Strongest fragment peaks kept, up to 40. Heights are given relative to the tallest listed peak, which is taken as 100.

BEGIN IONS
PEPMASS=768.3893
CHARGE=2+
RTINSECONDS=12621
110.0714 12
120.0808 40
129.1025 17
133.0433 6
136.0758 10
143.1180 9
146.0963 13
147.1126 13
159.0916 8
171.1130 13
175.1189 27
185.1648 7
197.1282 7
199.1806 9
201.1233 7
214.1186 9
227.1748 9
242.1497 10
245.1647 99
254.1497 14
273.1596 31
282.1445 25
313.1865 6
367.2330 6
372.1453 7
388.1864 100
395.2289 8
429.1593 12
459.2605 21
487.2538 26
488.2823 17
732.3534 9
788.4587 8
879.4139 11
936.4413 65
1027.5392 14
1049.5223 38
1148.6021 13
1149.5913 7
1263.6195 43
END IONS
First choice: [Delta:H(2)C(2)]-FVDVLGFEDEALR
ID confidence: 80%
Other contenders: anything else - 20%
Observed mass: 1534.764 Da
Peaks accounted for: b3 = 388.19, a2 = 245.16, y8 = 936.44, y11 = 1263.62, imm F = 120.08, y9 = 1049.52, b2 = 273.16, y1 = 175.12, b4 = 487.25, a4 = 459.26, y4 = 488.28, internal LG = 171.11, y10 = 1148.60, a1 = 146.10, y7 = 879.41, internal LG-28 = 143.12, y6 = 732.35

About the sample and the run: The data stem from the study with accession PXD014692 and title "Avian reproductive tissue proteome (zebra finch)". The analysed material came from Taeniopygia guttata. Recorded for this sample: run type: fraction series; extract: RIPA buffer protein extract, SDS-PAGE in-gel tryptic digest. Protease: trypsin. Tandem mass spectra were obtained on Q Exactive by means of HCD fragmentation.